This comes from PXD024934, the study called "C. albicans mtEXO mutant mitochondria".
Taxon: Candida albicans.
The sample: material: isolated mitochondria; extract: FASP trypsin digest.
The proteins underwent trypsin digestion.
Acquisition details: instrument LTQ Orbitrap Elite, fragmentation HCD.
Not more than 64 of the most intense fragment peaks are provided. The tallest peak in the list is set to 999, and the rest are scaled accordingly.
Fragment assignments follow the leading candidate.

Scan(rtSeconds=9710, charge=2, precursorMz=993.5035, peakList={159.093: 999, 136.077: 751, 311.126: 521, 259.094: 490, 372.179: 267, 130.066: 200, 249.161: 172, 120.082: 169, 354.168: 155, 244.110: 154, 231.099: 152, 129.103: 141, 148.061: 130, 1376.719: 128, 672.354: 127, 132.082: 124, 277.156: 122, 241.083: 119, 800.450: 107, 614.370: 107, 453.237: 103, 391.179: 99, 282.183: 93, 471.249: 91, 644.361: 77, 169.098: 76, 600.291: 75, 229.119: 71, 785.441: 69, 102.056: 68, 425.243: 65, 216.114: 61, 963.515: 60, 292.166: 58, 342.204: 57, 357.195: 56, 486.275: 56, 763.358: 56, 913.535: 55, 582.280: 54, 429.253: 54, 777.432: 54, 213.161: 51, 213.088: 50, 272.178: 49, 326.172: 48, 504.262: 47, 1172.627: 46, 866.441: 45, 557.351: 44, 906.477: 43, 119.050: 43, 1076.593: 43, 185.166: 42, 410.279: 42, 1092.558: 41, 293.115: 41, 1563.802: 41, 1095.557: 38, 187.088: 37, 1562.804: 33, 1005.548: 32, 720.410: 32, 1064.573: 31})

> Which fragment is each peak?
a1 102.056; immonium F 120.082; immonium Y 136.077; y1 148.061; immonium W 159.093; PA internal 169.098; LV-CO internal 185.166; LV internal 213.161; GW-CO internal 216.114; VE internal 229.119; a2 231.099; b2-H2O 241.083; GW internal 244.110; IY-CO internal 249.161; b2 259.094; IY internal 277.156; PAL internal 282.183; YK internal 292.166; y2-H2O 293.115; y2 311.126; ELV internal 342.204; b3-H2O 354.168; GWI internal 357.195; b3 372.179; FGW internal 391.179; KPAL internal 410.279; PALF internal 429.253; b4-H2O 453.237; b4 471.249; PALFG internal 486.275; LFGW internal 504.262; b5-H2O 582.280; b5 600.291; PALFGW internal 672.354; b6 763.358; y9 1095.557; b10 1172.627; b12 1376.719; b13 1562.804; b13 iso1 1563.802

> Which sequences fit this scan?
EELVEYKPALFGWIYE, probability 99%

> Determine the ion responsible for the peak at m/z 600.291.
Ion: b5. m/z: 600.291. Corresponds to the first 5 residues (EELVE), charge 1+.

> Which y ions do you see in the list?
y1, y2 and y9.